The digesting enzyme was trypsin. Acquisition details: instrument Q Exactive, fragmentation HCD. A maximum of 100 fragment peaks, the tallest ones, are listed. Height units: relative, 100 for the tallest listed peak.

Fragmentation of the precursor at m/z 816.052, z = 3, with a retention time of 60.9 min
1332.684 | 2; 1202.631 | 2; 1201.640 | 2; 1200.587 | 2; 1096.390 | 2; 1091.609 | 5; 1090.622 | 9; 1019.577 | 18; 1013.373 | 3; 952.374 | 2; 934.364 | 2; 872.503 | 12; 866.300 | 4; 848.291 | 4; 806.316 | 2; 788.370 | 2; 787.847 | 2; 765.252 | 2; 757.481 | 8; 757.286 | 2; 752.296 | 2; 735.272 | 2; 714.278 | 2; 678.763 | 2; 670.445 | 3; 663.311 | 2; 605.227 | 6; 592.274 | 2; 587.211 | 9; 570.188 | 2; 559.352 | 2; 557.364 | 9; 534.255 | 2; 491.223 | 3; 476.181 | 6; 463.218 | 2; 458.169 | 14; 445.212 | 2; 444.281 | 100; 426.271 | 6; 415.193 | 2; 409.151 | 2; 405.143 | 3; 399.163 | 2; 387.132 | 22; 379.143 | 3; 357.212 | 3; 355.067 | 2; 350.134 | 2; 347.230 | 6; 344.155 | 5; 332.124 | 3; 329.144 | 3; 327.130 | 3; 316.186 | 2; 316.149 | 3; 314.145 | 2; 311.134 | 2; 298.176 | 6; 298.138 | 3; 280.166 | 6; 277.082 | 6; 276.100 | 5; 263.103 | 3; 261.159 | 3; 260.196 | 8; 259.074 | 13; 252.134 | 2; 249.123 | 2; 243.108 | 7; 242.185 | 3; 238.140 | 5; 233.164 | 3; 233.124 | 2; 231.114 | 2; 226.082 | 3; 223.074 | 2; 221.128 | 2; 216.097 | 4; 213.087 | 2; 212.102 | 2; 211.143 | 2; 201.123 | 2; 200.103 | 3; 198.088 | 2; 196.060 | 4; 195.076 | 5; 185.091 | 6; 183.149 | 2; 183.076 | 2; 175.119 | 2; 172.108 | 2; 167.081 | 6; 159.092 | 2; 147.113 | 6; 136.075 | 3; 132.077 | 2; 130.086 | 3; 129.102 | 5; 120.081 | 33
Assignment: EM(+15.99)QAEC(+57.02)TFTNQAFDSLIPSLK
Estimated confidence: 0.99
Alternatives: none found
Mods: oxidation on M2 and carbamidomethylation on C6; Formula: C105H164N26O37S2; Intensity explained: 81%; Bonds covered: 17 of 20; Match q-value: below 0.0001; Measured neutral mass: 2445.134 Da; Residues whose order the peaks leave open: E1-M2, T9-Q11
Annotation: y4 at 444.281; F immonium at 120.081; b3-H2O at 387.132; y9 at 1019.577; b4-H2O at 458.169; b2-H2O at 259.074; y8 at 872.503; y5 at 557.364; y10 at 1090.622; b5-H2O at 587.211; y2 at 260.196; y7 at 757.481; int. NQ at 243.108; int. PS-H2O at 167.081; int. IPS-H2O at 280.166; b4 at 476.181; b2 at 277.082; y4-H2O at 426.271; int. IPS at 298.176; b5 at 605.227; int. PS at 185.091; y1 at 147.113; y3 at 347.230; y1-H2O at 129.102; int. M(+15.99)Q at 276.100; int. TNQ at 344.155; b7 at 866.300; int. TN at 216.097; b7-H2O at 848.291; y1-NH3 at 130.086; int. DSL-H2O at 298.138; b3 at 405.143; int. QAE at 329.144; b8 at 1013.373; y6 at 670.445; int. QA at 200.103; int. FDS-H2O at 332.124; int. DSL at 316.149; int. FD at 263.103; int. FTNQ at 491.223; y2-H2O at 242.185; b6 at 765.252; int. NQA at 314.145; int. TF-CO at 221.128; int. QA-CO at 172.108; int. FDS at 350.134; y11-NH3 at 1201.640; int. TNQA at 415.193; int. TF-H2O at 231.114; int. TN-H2O at 198.088; int. QAE-H2O at 311.134; int. SL at 201.123; b2-CH4SO at 213.087; int. TF at 249.123; int. IP at 211.143; int. IP-CO at 183.149; int. FDSL at 463.218; int. C(+57.02)TF at 409.151